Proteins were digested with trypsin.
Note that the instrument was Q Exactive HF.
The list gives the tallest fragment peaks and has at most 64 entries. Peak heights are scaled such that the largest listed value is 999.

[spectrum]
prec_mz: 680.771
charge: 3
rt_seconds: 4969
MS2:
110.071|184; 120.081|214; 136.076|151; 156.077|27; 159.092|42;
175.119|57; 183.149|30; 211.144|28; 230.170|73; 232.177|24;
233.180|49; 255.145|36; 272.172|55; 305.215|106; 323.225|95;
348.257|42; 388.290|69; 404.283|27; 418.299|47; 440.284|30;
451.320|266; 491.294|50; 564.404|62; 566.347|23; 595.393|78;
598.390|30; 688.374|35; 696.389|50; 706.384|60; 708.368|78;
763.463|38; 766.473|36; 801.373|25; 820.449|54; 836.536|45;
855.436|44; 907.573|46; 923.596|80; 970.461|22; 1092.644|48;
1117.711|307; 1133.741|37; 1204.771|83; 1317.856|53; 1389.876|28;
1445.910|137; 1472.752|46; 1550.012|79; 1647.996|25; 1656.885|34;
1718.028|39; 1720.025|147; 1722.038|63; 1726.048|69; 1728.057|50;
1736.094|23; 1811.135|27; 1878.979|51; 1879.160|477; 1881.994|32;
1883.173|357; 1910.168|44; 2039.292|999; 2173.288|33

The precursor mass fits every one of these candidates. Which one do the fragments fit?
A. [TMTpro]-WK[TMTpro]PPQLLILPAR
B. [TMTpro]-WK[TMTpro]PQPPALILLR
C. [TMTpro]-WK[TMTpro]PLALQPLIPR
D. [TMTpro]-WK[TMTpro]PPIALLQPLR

Result: C, [TMTpro]-WK[TMTpro]PLALQPLIPR.

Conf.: 0.99
Peaks accounted for:
immonium W 159.092
y1 175.119
y2-NH3 255.145
y2 272.172
cleaved tag 305.215
b1 491.294
y5 595.393
y7 836.536
y8 907.573
b2 923.596
y10 1117.711
b4 1133.741
b5 1204.771
b6 1317.856
b7 1445.910
y11 1550.012